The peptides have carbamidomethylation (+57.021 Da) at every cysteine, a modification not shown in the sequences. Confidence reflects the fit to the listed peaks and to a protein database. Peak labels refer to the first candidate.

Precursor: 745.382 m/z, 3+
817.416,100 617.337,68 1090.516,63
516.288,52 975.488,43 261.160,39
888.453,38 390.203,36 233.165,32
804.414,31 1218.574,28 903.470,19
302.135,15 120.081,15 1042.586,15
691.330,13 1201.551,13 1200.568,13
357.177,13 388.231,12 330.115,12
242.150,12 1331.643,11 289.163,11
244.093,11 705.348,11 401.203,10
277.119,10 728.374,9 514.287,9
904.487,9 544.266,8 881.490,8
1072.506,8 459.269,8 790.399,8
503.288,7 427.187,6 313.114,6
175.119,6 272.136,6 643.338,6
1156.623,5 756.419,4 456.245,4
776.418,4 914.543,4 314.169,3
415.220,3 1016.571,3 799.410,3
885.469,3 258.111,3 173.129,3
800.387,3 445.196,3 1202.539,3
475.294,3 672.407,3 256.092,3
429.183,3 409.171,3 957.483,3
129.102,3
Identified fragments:
120.08 imm(F)
175.12 y1
233.17 a2
242.15 int(LQ)
244.09 int(QD)
261.16 b2
272.14 y2-NH3
277.12 int(FE)
289.16 y2
302.14 int(SDV)
314.17 int(DVV)
357.18 int(LQD)
388.23 y3
390.20 b3
401.20 int(SDVV)
415.22 int(ISDV)
445.20 int(EISD)
456.25 int(VLQD)
459.27 y4
475.29 a4
503.29 b4
516.29 y5
617.34 y6
705.35 b6
728.37 y7-H2O
776.42 a7
799.41 y8-H2O
800.39 y8-NH3
804.41 b7
817.42 y8
885.47 b8-H2O
888.45 y9
957.48 y10-H2O
975.49 y10
1016.57 b9
1072.51 y11-H2O
1090.52 y11
1200.57 y12-H2O
1201.55 y12-NH3
1218.57 y12
1331.64 y13
Assignment: LFEISDVVLQDSAAETGAVNR
Match confidence: 99%
Modifications: none
Monoisotopic mass: 2233.1226 Da
Residues the ladder does not order: L1-F2, S5-D6, A14-E15

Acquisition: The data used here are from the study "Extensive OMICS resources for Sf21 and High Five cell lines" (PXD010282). Species listed for the study: Spodoptera frugiperda and Trichoplusia ni. The sample: strain: High Five; material: cells; extract: tryptic peptides, high pH reversed-phase prefractionated; method: MaxQuant Andromeda peak list, HCD FTMS. The digesting enzyme was trypsin. Charge deconvolution was applied to those fragments whose charge was readable.